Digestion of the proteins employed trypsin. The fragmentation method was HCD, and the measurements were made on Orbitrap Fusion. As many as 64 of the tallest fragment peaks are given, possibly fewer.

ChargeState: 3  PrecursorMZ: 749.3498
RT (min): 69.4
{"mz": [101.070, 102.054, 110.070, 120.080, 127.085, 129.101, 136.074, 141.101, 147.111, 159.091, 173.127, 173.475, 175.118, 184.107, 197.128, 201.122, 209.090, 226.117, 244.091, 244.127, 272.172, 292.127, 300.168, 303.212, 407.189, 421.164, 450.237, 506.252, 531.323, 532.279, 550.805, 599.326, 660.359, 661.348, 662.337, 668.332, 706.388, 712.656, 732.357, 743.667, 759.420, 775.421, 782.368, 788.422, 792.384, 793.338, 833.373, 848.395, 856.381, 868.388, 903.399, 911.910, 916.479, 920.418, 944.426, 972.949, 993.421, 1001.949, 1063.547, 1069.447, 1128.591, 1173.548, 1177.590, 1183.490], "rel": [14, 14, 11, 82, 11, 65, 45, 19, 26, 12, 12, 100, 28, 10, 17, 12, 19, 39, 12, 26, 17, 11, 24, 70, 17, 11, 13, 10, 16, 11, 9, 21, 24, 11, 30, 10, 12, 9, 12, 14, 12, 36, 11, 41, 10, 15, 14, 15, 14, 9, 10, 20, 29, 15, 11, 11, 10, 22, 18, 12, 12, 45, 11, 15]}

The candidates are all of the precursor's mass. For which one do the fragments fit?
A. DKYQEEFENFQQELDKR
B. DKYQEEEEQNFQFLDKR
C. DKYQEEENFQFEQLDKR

A: DKYQEEFENFQQELDKR. Per candidate, the matched b and y ions number 16 for A, 8 for B and 12 for C.

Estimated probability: 0.99
Marked peaks:
immonium Q	101.070
immonium E	102.054
immonium F	120.080
immonium Y	136.074
y1	175.118
b2-H2O	226.117
internal-EN	244.091
b2	244.127
internal-YQ	292.127
y2	303.212
b3	407.189
y4	531.323
y8²⁺	532.279
y5	660.359
parent-NH3³⁺	743.667
y6	788.422
b6	793.338
y14-NH3²⁺	911.910
y7	916.479
y14²⁺	920.418
y15²⁺	1001.949
y8	1063.547
b8	1069.447
y9	1177.590
b9	1183.490